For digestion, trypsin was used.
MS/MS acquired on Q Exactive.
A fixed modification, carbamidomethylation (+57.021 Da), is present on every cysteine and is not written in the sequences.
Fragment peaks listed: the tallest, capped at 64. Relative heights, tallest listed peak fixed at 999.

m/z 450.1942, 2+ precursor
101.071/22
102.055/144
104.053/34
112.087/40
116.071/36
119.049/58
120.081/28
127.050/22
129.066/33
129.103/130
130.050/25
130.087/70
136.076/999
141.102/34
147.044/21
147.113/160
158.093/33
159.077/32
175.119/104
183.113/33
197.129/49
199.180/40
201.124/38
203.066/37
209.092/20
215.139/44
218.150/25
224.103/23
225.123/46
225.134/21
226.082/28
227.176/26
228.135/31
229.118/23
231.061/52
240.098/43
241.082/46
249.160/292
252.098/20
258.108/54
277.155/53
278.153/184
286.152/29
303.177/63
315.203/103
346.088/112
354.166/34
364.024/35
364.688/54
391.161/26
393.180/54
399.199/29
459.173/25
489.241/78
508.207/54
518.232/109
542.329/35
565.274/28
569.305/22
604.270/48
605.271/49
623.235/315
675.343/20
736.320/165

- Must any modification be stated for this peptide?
  None to report.

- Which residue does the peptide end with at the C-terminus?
  K = lysine.

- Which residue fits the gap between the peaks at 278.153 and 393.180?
  The gap comes to 115.027. The residue that fits is aspartate (D), residue mass 115.027.

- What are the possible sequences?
  YLDDDMK
Reliability: confident, 99%
Lower-ranked matches: none close

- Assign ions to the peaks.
  104.053 imm. M | 129.103 y1-H2O | 130.087 y1-NH3 | 136.076 imm. Y | 147.113 y1 | 201.124 LD-CO internal | 203.066 DD-CO internal | 229.118 LD internal | 231.061 DD internal | 249.160 a2 | 277.155 b2 | 278.153 y2 | 346.088 DDD internal | 393.180 y3 | 459.173 LDDD internal | 508.207 y4 | 623.235 y5 | 736.320 y6

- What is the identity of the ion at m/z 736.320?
  Assignment for m/z 736.320: y6, i.e. the last 6 residues (LDDDMK), charge 1+.

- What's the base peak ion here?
  Assignment for m/z 136.076: imm. Y, i.e. the immonium ion of tyrosine.

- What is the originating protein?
  Adenylosuccinate lyase (bma-adsl-1, A0A0I9N4H5), residues 470 to 476.

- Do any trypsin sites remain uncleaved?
  Zero missed sites.